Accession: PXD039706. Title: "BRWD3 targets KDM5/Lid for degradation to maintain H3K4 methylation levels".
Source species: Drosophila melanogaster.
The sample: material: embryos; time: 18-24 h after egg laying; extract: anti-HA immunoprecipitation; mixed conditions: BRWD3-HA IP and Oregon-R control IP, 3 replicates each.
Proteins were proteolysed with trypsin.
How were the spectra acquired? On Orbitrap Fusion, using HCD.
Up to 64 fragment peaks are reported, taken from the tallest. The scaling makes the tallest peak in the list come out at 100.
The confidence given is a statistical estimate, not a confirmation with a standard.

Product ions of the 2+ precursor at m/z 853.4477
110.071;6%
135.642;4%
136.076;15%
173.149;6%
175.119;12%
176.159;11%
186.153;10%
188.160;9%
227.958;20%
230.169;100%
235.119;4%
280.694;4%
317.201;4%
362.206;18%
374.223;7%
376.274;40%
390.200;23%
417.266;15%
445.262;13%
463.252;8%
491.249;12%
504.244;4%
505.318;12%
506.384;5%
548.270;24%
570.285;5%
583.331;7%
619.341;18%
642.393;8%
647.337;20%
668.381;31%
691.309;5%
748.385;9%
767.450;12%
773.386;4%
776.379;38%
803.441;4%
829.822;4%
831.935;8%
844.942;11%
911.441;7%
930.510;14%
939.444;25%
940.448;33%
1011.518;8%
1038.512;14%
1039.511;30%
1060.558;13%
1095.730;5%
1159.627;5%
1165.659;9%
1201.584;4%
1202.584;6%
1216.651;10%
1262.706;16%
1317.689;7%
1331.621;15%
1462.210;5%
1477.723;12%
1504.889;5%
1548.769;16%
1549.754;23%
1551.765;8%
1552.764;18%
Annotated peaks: y1 = 376.274, y2 = 505.318, y3 = 668.381, y4 = 767.450, y5 = 930.510, b1 = 390.200, b2 = 491.249, b3 = 548.270, b4 = 647.337, b5 = 776.379, b6 = 939.444, b7 = 1038.512, b8 = 1201.584, a1 = 362.206, a2 = 463.252, a4 = 619.341, a5 = 748.385, p-NH3^2 = 844.942, Y immonium = 136.076, cleaved tag = 230.169, b8 iso1 = 1202.584
Likeliest peptide: [+229.1629]-C[+57.0215]TGVEYVYEK[+229.1629], probability 99%
Mods: a TMT 6/10/11-plex tag on the N-terminus, carbamidomethylation on C1 and a TMT 6/10/11-plex tag on K10
Formula: C71[13C]8H122N14[15N]2O23S
Explained intensity: 52%
Protein's organism: Drosophila melanogaster
Observed mass: 1704.881 Da
Residues the ladder does not order: none